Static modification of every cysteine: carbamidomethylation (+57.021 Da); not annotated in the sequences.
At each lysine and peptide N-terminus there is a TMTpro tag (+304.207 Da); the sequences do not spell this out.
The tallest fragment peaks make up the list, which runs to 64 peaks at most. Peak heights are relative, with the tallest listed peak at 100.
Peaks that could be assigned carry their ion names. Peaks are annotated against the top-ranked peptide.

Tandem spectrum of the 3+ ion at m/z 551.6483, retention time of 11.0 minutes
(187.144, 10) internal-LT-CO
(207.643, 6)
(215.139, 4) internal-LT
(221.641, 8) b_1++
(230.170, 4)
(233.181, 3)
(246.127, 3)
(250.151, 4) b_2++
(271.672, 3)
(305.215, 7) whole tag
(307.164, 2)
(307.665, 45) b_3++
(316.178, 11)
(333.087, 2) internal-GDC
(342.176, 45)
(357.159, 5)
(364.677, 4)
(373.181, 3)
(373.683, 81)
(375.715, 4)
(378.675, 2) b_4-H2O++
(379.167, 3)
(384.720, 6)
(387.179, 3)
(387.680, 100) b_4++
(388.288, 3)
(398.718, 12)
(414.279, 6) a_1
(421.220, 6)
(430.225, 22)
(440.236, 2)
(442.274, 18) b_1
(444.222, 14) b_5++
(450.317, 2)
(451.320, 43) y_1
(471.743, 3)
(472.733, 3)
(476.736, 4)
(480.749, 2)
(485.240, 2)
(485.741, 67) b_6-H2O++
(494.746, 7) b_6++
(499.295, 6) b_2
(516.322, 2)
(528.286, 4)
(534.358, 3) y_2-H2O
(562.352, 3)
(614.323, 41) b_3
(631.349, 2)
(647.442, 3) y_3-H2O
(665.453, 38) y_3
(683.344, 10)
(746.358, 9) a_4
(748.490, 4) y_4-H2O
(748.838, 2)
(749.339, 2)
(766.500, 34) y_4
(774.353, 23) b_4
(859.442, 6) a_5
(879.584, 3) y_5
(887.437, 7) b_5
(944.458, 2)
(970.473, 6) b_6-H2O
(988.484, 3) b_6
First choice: HGDCLTLTK
Confidence in the match: almost certain
Mods: only the fixed ones
Theoretical neutral mass: 1651.9213 Da
Backbone bonds with an ion: 7 of 8
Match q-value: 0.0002
Organism: Mus musculus
Stretches of unproven order: L7-T8

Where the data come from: Sample species: Mus musculus. Sample conditions: multiplex: pooled TMTpro-16plex channels of mixed experimental conditions. Digestion of the proteins employed trypsin. Tandem mass spectra were obtained on Orbitrap Eclipse by means of HCD fragmentation.